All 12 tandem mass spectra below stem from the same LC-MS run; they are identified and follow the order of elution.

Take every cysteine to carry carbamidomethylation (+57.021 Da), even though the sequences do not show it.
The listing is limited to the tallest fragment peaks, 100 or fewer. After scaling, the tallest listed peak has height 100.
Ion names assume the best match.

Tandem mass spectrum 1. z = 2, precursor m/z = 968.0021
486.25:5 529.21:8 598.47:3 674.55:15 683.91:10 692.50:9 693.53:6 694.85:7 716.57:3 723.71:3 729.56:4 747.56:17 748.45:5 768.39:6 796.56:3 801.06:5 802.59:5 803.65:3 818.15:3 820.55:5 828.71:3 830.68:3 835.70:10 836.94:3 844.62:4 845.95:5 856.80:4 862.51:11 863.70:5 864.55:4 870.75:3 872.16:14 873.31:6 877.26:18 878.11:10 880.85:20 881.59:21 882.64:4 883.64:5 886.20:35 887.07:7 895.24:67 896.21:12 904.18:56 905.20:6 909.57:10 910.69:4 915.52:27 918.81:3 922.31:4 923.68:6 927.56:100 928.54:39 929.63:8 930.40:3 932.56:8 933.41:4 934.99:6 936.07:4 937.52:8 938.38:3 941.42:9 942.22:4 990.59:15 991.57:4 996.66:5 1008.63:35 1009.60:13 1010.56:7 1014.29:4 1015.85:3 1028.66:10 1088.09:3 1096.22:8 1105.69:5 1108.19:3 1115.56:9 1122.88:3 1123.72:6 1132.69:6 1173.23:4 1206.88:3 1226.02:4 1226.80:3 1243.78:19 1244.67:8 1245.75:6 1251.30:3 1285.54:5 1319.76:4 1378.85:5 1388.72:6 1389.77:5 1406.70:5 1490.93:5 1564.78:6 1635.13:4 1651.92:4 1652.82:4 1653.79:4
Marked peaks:
y5: 529.21
y6 +Y: 692.50
y7 +K: 820.55
y9 +TS: 1008.63
y10 +D: 1123.72
y13^2 +RLT: 747.56
b6: 598.47
b9 +LTD: 927.56
b10 +T: 1028.66
b11 +S: 1115.56
b12 +K: 1243.78
b16: 1651.92
b17^2 +H: 895.24
y7-H2O: 802.59
y9-H2O: 990.59
y10-H2O: 1105.69
y12-H2O: 1319.76
b9-H2O: 909.57
b14-NH3: 1490.93
b17-H2O^2: 886.20
a13: 1378.85
y7-H2O M+1: 803.65
b9 M+1: 928.54
y9 M+1: 1009.60
b12 M+1: 1244.67
b16 M+1: 1652.82
Top candidate: VAGVDRLTDTSKYTGSHK - secure, 99%
Protein match: Tubulin polymerization promoting protein family member 2 (TPPP2, A0A8V0YA00)
Organism: Gallus gallus

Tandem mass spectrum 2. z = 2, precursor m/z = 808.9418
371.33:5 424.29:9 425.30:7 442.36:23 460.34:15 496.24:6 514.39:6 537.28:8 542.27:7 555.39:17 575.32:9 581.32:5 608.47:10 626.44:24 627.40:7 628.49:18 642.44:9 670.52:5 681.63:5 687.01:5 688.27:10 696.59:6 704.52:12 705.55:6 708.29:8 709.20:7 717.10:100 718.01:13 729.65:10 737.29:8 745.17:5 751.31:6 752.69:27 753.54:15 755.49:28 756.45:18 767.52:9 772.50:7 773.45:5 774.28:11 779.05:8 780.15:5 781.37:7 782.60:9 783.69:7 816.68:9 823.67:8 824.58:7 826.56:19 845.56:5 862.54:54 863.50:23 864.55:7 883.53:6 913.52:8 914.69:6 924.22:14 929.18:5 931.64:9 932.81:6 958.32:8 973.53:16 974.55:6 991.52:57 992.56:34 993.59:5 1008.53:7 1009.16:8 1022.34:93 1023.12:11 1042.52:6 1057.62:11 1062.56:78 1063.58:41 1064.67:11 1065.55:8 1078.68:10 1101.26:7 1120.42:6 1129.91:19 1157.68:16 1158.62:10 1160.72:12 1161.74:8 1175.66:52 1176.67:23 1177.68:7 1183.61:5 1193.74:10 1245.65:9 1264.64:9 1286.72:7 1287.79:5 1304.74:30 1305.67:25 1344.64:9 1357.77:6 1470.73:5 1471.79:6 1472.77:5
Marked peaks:
y4: 460.34
y5 +D: 575.32
y6 +E: 704.52
y8 +AS: 862.54
y9 +E: 991.52
y10 +A: 1062.56
y11 +L: 1175.66
y12 +E: 1304.74
y13^2 +K: 717.10
y14^2 +A: 752.69
b4: 442.36
b5 +L: 555.39
b6 +A: 626.44
b7 +E: 755.49
b8 +A: 826.56
b9 +S: 913.52
b10 +E: 1042.52
b13 +DSI: 1357.77
b14 +L: 1470.73
y8-NH3: 845.56
y9-H2O: 973.53
y12-H2O: 1286.72
b4-H2O: 424.29
b6-H2O: 608.47
b11 or y11-H2O: 1157.68
b6 M+1: 627.40
y6 M+1: 705.55
y8 M+1: 863.50
b9 M+1: 914.69
y9 M+1: 992.56
y10 M+1: 1063.58
y11 M+1: 1176.67
y12-H2O M+1: 1287.79
y12 M+1: 1305.67
Top candidate: IAKELAEASEDSILK - secure, 99%
Protein match: ATP synthase F(0) complex subunit e, mitochondrial (rbf, Q9YH14)
Organism: Gallus gallus

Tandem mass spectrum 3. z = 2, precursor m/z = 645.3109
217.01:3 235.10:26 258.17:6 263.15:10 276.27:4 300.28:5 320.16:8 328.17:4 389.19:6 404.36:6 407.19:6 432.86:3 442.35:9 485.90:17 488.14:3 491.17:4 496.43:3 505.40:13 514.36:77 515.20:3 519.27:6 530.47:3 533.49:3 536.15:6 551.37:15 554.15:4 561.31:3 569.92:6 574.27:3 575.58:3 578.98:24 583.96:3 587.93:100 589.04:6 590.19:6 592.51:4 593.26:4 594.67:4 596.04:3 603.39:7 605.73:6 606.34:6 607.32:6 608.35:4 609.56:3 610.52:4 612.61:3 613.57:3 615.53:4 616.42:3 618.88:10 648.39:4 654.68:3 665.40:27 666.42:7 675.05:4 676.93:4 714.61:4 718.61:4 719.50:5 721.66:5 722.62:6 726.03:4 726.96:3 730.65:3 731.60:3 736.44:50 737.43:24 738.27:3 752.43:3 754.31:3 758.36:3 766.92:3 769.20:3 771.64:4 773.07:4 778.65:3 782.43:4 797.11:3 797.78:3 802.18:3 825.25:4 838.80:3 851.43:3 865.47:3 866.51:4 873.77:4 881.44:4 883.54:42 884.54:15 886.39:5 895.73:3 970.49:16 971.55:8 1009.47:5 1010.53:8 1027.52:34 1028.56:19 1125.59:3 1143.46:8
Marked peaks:
y2 +EK: 276.27
y3 +K: 404.36
y4 +F: 551.37
y5 +N: 665.40
y6 +A: 736.44
y7 +F: 883.54
y7^2: 442.35
y8 +S: 970.49
y8^2: 485.90
y9 +G: 1027.52
y9^2: 514.36
y10^2 +F: 587.93
b2 +DF: 263.15
b3 +G: 320.16
b4 +S: 407.19
b8: 886.39
b10 +KE: 1143.46
y2-H2O: 258.17
y5-NH3: 648.39
y7-H2O: 865.47
y7-NH3: 866.51
y9-NH3: 1010.53
y9-H2O^2: 505.40
y10-H2O^2: 578.98
b4-H2O: 389.19
b6-H2O: 607.32
b10-H2O: 1125.59
a2: 235.10
y5 M+1: 666.42
y6 M+1: 737.43
y7 M+1: 884.54
y8 M+1: 971.55
y9 M+1: 1028.56
Top candidate: DFGSFANFKEK - secure, 99%

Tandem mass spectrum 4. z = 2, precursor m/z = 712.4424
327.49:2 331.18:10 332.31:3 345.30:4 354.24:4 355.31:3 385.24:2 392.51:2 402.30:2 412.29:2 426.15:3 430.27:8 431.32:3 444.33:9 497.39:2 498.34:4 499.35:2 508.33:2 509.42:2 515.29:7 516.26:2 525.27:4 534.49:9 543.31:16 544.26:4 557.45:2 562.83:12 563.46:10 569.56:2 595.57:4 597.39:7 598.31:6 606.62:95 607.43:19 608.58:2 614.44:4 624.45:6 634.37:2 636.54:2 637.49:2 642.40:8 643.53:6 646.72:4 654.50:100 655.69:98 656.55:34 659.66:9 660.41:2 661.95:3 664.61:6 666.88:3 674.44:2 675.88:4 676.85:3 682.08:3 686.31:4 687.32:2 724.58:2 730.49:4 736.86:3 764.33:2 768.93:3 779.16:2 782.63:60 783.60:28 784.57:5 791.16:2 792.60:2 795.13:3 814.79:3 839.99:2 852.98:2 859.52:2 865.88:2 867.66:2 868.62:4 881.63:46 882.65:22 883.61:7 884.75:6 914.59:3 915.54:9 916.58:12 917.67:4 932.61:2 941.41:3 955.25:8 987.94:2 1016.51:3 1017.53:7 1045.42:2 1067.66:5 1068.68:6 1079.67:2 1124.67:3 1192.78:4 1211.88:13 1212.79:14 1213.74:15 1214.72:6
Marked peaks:
y3 +IGR: 345.30
y4 +V: 444.33
y5 +I: 557.45
y6 +P: 654.50
y7 +K: 782.63
y8 +V: 881.63
y9 +W: 1067.66
y9^2: 534.49
y10 +G: 1124.67
y10^2: 562.83
y11 +S: 1211.88
y11^2: 606.62
b5: 543.31
b6 +V: 642.40
b10: 1079.67
b11 +I: 1192.78
y6-NH3: 637.49
b5-H2O: 525.27
b6-H2O: 624.45
a5: 515.29
b5 M+1: 544.26
y7 M+1: 783.60
y8 M+1: 882.65
Top candidate: LVSGWVKPIVIGR - secure, 99%
Protein match: Isocitrate dehydrogenase [NADP] (IDH1, A0A8V0ZPK4)
Organism: Gallus gallus

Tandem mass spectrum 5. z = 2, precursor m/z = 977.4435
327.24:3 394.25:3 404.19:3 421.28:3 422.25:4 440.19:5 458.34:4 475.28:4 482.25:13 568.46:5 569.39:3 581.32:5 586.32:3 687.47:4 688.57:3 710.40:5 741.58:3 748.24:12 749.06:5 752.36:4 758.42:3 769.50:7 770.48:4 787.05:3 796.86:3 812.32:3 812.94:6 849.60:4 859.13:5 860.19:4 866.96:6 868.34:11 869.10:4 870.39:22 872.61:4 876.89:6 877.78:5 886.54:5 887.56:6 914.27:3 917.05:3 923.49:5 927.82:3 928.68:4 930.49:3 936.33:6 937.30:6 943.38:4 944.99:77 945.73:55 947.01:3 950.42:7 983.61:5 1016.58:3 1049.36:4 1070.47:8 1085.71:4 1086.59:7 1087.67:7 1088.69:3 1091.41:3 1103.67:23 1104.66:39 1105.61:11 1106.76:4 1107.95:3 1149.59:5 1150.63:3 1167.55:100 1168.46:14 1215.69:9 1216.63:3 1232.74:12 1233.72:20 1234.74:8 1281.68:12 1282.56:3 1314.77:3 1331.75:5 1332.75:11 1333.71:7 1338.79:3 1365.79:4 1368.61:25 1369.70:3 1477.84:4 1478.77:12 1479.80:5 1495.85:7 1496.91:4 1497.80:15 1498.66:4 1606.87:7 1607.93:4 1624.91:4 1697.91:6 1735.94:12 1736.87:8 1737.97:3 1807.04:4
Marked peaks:
y3 +FCR: 482.25
y4 +V: 581.32
y5 +E: 710.40
y6 +C: 870.39
y7 +L: 983.61
y8 +S: 1070.47
y9 +P: 1167.55
y10 +N: 1281.68
y11 +S: 1368.61
y12 +E: 1497.80
y14 +SI: 1697.91
b5: 586.32
y9-H2O: 1149.59
b3-NH3: 327.24
b4-NH3: 440.19
b7-H2O: 769.50
y9-H2O M+1: 1150.63
y9 M+1: 1168.46
y10 M+1: 1282.56
y11 M+1: 1369.70
y12 M+1: 1498.66
Top candidate: QQSIESNPSLCEVFCR - secure, 99%

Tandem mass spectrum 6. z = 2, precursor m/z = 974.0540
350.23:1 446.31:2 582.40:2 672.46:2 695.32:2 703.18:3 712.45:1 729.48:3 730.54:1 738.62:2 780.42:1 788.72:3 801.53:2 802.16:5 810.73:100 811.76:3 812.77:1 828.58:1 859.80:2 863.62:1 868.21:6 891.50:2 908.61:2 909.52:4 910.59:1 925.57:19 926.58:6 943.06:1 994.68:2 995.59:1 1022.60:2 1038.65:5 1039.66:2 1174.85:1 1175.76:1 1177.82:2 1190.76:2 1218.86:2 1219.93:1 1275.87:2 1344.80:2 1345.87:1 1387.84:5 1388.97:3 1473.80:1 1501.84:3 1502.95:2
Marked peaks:
y4: 446.31
y7 +GPE: 729.48
y9 +PV: 925.57
y10 +I: 1038.65
y13^2 +PIR: 703.18
y16^2 +SGA: 810.73
y17^2 +D: 868.21
b9: 909.52
b10 +I: 1022.60
b13 +PVG: 1275.87
b15 +PE: 1501.84
y13-NH3: 1387.84
y16-H2O^2: 801.53
a12: 1190.76
y7 M+1: 730.54
b9 M+1: 910.59
y9 M+1: 926.58
y10 M+1: 1039.66
y13-NH3 M+1: 1388.97
b15 M+1: 1502.95
Top candidate: VLDSGAPIRIPVGPETLGR - secure, 99%

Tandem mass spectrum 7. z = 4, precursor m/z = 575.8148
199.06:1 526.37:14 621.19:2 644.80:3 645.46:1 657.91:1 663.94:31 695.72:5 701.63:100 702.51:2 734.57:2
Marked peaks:
y4: 526.37
y17^3: 644.80
y18^3 +G: 663.94
y19^3 +I: 701.63
b2 +VV: 199.06
Top candidate: VVIGANDLTHLGQEVEVHTIR - probable, 90%

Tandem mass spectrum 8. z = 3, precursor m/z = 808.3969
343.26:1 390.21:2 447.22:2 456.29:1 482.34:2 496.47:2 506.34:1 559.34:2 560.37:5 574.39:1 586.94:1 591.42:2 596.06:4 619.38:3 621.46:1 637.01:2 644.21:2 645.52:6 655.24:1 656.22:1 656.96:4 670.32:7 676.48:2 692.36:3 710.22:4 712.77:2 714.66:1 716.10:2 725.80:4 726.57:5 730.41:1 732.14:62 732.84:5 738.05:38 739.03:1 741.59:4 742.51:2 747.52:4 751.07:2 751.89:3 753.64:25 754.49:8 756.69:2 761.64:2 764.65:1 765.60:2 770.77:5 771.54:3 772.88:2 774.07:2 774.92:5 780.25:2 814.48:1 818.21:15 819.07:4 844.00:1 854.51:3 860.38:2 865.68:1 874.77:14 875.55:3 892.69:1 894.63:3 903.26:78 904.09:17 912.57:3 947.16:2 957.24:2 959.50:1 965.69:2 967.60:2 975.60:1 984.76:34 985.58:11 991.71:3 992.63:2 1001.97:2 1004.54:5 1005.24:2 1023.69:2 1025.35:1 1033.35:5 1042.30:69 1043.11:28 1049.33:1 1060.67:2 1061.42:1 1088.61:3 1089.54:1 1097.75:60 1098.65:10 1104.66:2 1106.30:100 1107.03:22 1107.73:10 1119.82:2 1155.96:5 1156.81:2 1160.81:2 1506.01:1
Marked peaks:
y4: 482.34
y6 +ST: 670.32
y8 +LA: 854.51
y10^2 +QH: 560.37
y11^2 +A: 596.06
y12^2 +V: 645.52
y14^2 +SE: 753.64
y15^2 +E: 818.21
y16^2 +L: 874.77
y17^2 +G: 903.26
y18^2 +Y: 984.76
y19^2 +D: 1042.30
y20^2 +Q: 1106.30
y20^3: 738.05
b5: 619.38
b6 +G: 676.48
Top candidate: LVQDYGLESEVAQHLASTYGDK - secure, 99%
Protein match: Glycerol-3-phosphate dehydrogenase (GPD2, F1NCA2)
Organism: Gallus gallus

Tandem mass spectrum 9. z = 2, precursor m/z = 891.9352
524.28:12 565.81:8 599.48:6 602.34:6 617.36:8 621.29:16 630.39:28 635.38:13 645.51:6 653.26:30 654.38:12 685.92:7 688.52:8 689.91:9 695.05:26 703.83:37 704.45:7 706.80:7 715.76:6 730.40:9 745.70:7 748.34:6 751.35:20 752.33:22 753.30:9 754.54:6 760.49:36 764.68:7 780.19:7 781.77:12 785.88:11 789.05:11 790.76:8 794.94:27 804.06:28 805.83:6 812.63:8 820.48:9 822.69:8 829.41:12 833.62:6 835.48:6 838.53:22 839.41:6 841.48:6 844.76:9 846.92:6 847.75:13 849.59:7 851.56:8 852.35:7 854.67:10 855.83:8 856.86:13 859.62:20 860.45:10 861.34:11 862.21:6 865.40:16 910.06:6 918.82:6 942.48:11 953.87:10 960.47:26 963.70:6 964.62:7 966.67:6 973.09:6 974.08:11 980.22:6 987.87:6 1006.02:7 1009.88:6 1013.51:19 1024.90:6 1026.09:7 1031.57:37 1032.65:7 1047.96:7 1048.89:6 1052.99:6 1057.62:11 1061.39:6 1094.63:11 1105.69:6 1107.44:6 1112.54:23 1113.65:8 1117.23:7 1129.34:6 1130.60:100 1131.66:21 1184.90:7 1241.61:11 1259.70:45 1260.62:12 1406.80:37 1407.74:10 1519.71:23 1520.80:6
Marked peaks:
y5: 524.28
y6 +E: 653.26
y7 +V: 752.33
b5: 602.34
b6 +K: 730.40
b7 +E: 859.62
b8 +T: 960.47
b9 +A: 1031.57
b10 +V: 1130.60
b11 +E: 1259.70
b12 +F: 1406.80
b12^2: 703.83
b13 +L: 1519.71
b13^2: 760.49
b14^2 +S: 804.06
y6-H2O: 635.38
b7-H2O: 841.48
b8-H2O: 942.48
b9-H2O: 1013.51
b10-H2O: 1112.54
b11-H2O: 1241.61
y6 M+1: 654.38
y7 M+1: 753.30
b7 M+1: 860.45
b9 M+1: 1032.65
b10 M+1: 1131.66
b11 M+1: 1260.62
b12 M+1: 1407.74
b13 M+1: 1520.80
Top candidate: ELTEEKETAVEFLSSA - secure, 99%
Protein match: Malate dehydrogenase, cytoplasmic (MDH1, Q5ZME2)
Organism: Gallus gallus

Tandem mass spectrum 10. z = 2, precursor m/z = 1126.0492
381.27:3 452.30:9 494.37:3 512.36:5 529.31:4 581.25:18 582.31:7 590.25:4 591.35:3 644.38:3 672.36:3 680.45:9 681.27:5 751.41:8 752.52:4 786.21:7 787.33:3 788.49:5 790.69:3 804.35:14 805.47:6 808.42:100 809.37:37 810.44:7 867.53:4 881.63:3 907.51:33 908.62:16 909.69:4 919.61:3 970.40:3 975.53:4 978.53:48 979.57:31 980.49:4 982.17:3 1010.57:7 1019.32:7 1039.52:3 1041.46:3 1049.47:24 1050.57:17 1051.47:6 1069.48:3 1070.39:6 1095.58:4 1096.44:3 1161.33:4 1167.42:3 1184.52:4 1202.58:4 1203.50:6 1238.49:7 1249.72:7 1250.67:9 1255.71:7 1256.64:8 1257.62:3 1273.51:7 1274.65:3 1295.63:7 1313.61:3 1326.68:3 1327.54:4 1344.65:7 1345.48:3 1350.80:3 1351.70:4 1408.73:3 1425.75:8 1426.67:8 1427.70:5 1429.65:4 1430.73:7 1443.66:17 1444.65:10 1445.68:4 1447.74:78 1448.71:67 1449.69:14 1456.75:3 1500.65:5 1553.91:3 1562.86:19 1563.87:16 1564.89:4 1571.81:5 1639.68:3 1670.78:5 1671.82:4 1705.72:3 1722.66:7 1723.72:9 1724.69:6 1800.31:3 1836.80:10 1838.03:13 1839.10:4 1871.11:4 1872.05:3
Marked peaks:
y3 +SFK: 381.27
y4 +A: 452.30
y5 +E: 581.25
y6 +V: 680.45
y7 +A: 751.41
y8 +G: 808.42
y9 +V: 907.51
y10 +A: 978.53
y11 +A: 1049.47
y13 +EA: 1249.72
y14 +T: 1350.80
y15 +P: 1447.74
y16 +D: 1562.86
y18 +NC: 1836.80
y19^2 +L: 975.53
y21^2 +TS: 1069.48
b5: 529.31
b7 +CD: 804.35
b11: 1202.58
b12 +A: 1273.51
b13 +A: 1344.65
b14 +V: 1443.66
b15 +G: 1500.65
b16 +A: 1571.81
b17 +V: 1670.78
y15-H2O: 1429.65
y15-NH3: 1430.73
y17-NH3: 1705.72
b5-NH3: 512.36
b6-NH3: 672.36
b11-H2O: 1184.52
b12-NH3: 1256.64
b13-H2O: 1326.68
b13-NH3: 1327.54
b14-H2O: 1425.75
b14-NH3: 1426.67
y5 M+1: 582.31
y7 M+1: 752.52
b7 M+1: 805.47
y8 M+1: 809.37
y9 M+1: 908.62
y10 M+1: 979.57
y11 M+1: 1050.57
b12-NH3 M+1: 1257.62
b12 M+1: 1274.65
b13 M+1: 1345.48
b14-NH3 M+1: 1427.70
b14 M+1: 1444.65
y15 M+1: 1448.71
y16 M+1: 1563.87
b17 M+1: 1671.82
Top candidate: LTSLNCDPTEAAAVGAVEASFK - secure, 99%
Protein match: Pyruvate kinase (PKLR, A0A8V0ZG96)
Organism: Gallus gallus

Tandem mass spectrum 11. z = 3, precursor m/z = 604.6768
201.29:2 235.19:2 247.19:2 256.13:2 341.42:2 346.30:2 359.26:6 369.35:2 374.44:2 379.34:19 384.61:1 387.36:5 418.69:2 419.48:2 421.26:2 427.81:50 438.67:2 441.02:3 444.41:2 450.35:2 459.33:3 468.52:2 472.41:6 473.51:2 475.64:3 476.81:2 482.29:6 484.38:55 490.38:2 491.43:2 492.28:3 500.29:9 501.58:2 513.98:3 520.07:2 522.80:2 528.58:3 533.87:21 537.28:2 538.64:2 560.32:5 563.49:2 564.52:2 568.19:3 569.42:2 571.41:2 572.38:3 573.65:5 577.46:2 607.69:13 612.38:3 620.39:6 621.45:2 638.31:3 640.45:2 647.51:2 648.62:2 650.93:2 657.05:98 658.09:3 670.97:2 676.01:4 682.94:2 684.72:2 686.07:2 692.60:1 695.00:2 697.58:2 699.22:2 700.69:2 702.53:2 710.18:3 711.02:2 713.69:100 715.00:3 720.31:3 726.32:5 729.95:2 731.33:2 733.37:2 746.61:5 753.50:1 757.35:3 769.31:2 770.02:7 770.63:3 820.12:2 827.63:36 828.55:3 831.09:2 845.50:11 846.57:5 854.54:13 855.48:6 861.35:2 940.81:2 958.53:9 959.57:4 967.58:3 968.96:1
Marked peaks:
y4: 492.28
y5 +Q: 620.39
y6 +H: 757.35
y6^2: 379.34
y7 +P: 854.54
y7^2: 427.81
y8 +L: 967.58
y8^2: 484.38
y9^2 +V: 533.87
y10^2 +F: 607.69
y11^2 +V: 657.05
y12^2 +L: 713.69
y13^2 +I: 770.02
y14^2 +D: 827.63
b4: 387.36
b5 +L: 500.29
b8 +VFV: 845.50
b9 +L: 958.53
b5-H2O: 482.29
y5 M+1: 621.45
b8 M+1: 846.57
y7 M+1: 855.48
b9 M+1: 959.57
Top candidate: GTDILVFVLPHQFIGR - secure, 99%
Protein match: Glycerol-3-phosphate dehydrogenase [NAD(+)] (GPD1L2, A0A8V0ZEK2)
Organism: Gallus gallus

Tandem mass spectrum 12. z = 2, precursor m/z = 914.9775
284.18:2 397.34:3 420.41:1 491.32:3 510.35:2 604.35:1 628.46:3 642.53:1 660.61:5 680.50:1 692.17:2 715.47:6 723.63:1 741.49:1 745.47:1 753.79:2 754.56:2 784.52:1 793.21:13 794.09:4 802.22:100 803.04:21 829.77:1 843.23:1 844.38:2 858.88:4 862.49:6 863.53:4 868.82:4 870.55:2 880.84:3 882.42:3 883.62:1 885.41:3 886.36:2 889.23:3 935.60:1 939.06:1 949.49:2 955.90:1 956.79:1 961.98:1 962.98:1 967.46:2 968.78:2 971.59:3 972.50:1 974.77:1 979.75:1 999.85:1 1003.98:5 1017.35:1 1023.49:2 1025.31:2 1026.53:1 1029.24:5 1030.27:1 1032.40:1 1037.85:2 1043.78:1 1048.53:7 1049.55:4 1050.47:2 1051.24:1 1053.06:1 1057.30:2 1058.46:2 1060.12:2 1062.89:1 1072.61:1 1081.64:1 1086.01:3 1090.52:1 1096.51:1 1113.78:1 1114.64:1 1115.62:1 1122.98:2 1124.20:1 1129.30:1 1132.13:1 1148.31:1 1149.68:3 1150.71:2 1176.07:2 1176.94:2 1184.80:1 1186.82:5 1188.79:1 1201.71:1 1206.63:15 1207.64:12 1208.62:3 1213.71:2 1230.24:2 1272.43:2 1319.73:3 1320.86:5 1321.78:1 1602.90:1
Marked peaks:
y5: 491.32
y6 +H: 628.46
y7 +S: 715.47
y8 +F: 862.49
y9 +W: 1048.53
y10 +T: 1149.68
y11 +G: 1206.63
y12 +L: 1319.73
y12^2: 660.61
y14^2 +PW: 802.22
y14-H2O^2: 793.21
b8-H2O: 949.49
b11-H2O: 1320.86
y8 M+1: 863.53
y9 M+1: 1049.55
y10 M+1: 1150.71
y11 M+1: 1207.64
b11-H2O M+1: 1321.78
Top candidate: LLPWLGTWFSHATSGR - secure, 99%
Protein match: Mitochondria-eating protein (SPATA18, E1BW58)
Organism: Gallus gallus

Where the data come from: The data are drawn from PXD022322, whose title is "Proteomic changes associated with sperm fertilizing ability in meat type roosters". The sample originates from Gallus gallus. Recorded for this sample: material: spermatozoa. The digestion used trypsin. Analysis was carried out on LTQ Orbitrap Velos. Fragments were measured at unit resolution, so match them within 0.5 m/z.